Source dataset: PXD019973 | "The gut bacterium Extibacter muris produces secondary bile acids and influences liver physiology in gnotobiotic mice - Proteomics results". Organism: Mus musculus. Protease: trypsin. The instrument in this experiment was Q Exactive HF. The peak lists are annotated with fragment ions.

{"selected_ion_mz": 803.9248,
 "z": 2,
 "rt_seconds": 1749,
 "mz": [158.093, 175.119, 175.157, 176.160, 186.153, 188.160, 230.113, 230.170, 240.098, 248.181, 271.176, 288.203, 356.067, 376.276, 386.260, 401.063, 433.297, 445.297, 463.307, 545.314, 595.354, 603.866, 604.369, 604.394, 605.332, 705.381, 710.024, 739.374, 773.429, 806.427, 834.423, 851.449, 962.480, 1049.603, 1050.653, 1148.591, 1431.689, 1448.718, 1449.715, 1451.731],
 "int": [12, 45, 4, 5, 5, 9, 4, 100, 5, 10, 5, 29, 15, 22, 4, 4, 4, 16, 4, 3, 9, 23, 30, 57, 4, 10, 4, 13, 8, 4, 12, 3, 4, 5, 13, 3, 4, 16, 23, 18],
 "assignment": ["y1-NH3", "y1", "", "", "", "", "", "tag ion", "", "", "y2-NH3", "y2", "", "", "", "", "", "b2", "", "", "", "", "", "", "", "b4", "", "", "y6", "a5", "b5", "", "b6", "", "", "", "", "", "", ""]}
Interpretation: SK(tmt)MEEQTQQIR
Estimated probability: 99%
Theoretical neutral mass: 1605.8347 Da
Precursor error: +0.2 ppm
Matched intensity: 43%
Bond coverage: 6 of 10
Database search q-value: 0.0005
Protein: Apolipoprotein E (Apoe, P08226)
Residues: 251-261
Order not fixed by the main ion series: S1-K2, M3-E4, T7-Q9